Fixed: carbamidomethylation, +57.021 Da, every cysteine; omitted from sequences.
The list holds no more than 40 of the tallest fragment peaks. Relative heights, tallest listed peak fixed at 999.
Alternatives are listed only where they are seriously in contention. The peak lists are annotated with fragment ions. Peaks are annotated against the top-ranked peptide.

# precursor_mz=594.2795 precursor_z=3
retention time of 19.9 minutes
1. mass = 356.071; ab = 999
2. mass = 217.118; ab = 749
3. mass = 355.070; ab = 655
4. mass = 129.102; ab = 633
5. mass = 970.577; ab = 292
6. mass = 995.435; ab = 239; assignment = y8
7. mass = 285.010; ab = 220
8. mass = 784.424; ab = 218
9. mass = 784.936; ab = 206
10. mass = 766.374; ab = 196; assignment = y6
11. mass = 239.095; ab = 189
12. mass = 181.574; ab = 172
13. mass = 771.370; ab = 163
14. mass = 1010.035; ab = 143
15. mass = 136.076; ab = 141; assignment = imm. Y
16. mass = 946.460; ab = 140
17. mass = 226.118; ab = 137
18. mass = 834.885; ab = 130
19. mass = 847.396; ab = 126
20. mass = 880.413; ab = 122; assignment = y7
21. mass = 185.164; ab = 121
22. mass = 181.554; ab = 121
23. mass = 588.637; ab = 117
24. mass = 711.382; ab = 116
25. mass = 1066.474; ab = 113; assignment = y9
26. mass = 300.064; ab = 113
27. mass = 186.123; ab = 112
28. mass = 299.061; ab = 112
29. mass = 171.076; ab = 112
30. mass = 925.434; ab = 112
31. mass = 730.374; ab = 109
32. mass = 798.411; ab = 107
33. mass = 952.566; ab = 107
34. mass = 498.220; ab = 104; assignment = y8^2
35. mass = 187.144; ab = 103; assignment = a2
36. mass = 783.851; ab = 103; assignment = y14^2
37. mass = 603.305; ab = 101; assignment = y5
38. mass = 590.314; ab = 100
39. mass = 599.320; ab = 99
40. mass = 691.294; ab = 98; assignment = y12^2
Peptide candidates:
- ITGKEDAAN(deam)NYARGHY (0.85)
Molecular formula: C76H113N23O27
Share of listed intensity explained: 16%
Cleavages seen: 7 of 15
Measured neutral mass: 1779.817 Da

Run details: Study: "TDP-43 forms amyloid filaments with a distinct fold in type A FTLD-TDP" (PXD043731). The biological material was derived from Homo sapiens. The protease used was chymotrypsin. Instrument: Orbitrap Eclipse, HCD.